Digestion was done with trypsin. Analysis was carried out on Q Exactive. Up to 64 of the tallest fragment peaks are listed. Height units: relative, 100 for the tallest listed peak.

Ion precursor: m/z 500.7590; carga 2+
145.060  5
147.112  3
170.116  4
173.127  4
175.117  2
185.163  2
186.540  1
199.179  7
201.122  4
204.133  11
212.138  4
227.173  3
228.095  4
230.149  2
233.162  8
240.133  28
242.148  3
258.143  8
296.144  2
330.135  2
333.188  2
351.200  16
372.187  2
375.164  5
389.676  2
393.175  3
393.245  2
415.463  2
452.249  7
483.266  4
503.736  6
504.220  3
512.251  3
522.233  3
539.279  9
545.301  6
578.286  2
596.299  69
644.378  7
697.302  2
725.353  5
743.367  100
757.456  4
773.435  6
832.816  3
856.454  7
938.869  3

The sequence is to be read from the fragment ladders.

The uncharged mass of the precursor at m/z 500.7590 (2+) is 999.503 Da.

y-ion series, C-terminus onward, starting at 19.018 (water plus a proton):
y1 147.112: +128.094 = K
y2 204.133: +57.021 = G
y3 351.200: +147.067 = F
y4 452.249: +101.049 = T
y5 539.279: +87.030 = S
y6 596.299: +57.020 = G
y7 743.367: +147.068 = F
y8 856.454: +113.087 = L/I
Last y ion to MH+: 144.06 = perhaps G + S (order unknown)

b-ion ladder, read starting at the N-terminus, from a single proton (1.007):
b2 145.060: +144.053 = perhaps G + S (order unknown)
b3 258.143: +113.083 = L/I

Putting the steps together: (144.053 Da)LFGSTFGK. This is not a full sequence. L stands for leucine or isoleucine, which have the same mass.

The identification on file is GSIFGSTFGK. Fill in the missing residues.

Gap 144.053 -> GS (144.053)
The whole peptide comes to 999.503 Da, against 999.503 measured.

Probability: 0.99
Fragment assignments:
* 147.11 = y1
* 204.13 = y2
* 351.20 = y3
* 452.25 = y4
* 539.28 = y5
* 596.30 = y6
* 743.37 = y7
* 372.19 = y7^2
* 856.45 = y8
* 145.06 = b2
* 258.14 = b3
* 333.19 = y3-18
* 578.29 = y6-18
* 725.35 = y7-18
* 240.13 = b3-18
* 230.15 = a3
* 173.13 = SI-28 internal
* 201.12 = SI internal
* 393.18 = FGST internal